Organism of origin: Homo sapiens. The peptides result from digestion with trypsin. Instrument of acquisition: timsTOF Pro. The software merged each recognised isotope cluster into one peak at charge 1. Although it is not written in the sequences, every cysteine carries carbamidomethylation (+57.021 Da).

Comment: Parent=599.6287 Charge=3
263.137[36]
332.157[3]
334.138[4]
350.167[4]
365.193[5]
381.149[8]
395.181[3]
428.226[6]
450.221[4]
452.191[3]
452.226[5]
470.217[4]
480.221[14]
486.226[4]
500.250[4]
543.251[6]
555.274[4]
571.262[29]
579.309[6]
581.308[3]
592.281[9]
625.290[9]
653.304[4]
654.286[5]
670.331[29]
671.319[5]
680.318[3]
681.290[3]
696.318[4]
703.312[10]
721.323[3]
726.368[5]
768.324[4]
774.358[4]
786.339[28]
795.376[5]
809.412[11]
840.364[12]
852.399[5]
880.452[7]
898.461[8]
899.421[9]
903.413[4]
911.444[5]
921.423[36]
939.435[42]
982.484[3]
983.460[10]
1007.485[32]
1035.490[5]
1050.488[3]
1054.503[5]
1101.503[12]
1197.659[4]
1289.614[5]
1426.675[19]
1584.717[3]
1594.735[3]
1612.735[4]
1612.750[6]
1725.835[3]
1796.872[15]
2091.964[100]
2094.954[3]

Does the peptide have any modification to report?
Modifications to report: none.

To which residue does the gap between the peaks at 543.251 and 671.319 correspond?
Between the peaks lies a gap of 128.068, matching glutamine (Q), for which the residue mass is 128.059.

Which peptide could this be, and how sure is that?
AIWHAFTALDQDHSGK
Reliability: very high
Could also be: none found

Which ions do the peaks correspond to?
- int. WHA, 395.18
- y4, 428.23
- y8²⁺, 450.22
- y5, 543.25
- b5, 579.31
- y6-H2O, 653.30
- y6-NH3, 654.29
- y6, 671.32
- b6, 726.37
- y7-H2O, 768.32
- y7, 786.34
- b7-H2O, 809.41
- b8-H2O, 880.45
- b8, 898.46
- y8, 899.42
- y12, 1289.61
- y13, 1426.68
- y14-H2O, 1594.74
- y14, 1612.75
- y15, 1725.84
- prec, 1796.87

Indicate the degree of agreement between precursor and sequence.
Referenced to the computed m/z of 599.6287, the error is 0.0 ppm.

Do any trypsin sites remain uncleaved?
Zero.

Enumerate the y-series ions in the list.
y4, y5, y6, y7, y8, y12, y13, y14 and y15.